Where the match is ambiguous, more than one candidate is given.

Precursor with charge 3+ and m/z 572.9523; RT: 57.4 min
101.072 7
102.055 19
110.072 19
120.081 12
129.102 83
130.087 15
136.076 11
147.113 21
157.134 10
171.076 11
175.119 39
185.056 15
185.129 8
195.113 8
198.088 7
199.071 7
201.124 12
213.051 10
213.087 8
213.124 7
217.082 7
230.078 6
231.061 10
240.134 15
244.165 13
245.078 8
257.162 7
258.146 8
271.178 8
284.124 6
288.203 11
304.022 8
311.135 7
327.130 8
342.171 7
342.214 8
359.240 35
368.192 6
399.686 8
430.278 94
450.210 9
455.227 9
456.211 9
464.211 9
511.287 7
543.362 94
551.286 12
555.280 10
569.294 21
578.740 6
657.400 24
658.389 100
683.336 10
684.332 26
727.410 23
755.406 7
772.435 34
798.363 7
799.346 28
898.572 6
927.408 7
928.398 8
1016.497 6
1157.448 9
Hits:
- QSEKIDDENDLAAIR (99%)
Modified residues: none
Formula: C70H117N21O29
Share of listed intensity explained: 63%
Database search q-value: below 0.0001
From protein: Multifunctional fusion protein (rpoB, A0ABN0B7Z4)
Position in protein: 364-378
Taxon: Helicobacter cinaedi
Observed mass: 1715.835 Da
Interpreted peaks: {"658.389": "y_6", "430.278": "y_4", "543.362": "y_5", "175.119": "y_1", "359.240": "y_3", "772.435": "y_7", "799.346": "b_7-17", "569.294": "b_5-17", "102.055": "immonium E", "240.134": "internal-EK-18", "288.203": "y_2", "231.061": "internal-DD", "683.336": "b_6-18", "157.134": "internal-LA-28", "456.211": "b_4-17", "464.211": "b_8-18^2", "455.227": "b_4-18", "399.686": "b_7-18^2", "185.129": "internal-LA", "245.078": "internal-DE", "342.214": "y_3-17", "928.398": "b_8-17", "271.178": "y_2-17", "258.146": "internal-EK", "327.130": "b_3-18", "342.171": "b_6-18^2", "927.408": "b_8-18", "755.406": "y_7-17", "798.363": "b_7-18", "198.088": "b_2-18", "199.071": "b_2-17", "101.072": "a_1", "217.082": "internal-SE", "230.078": "internal-ND", "1016.497": "y_9", "578.740": "b_10-18^2"}

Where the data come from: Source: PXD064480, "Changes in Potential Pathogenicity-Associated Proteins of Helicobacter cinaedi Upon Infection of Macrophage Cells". The origin of the sample is Helicobacter cinaedi CCUG 18818 = ATCC BAA-847. Digestion: trypsin. Run on Q Exactive HF.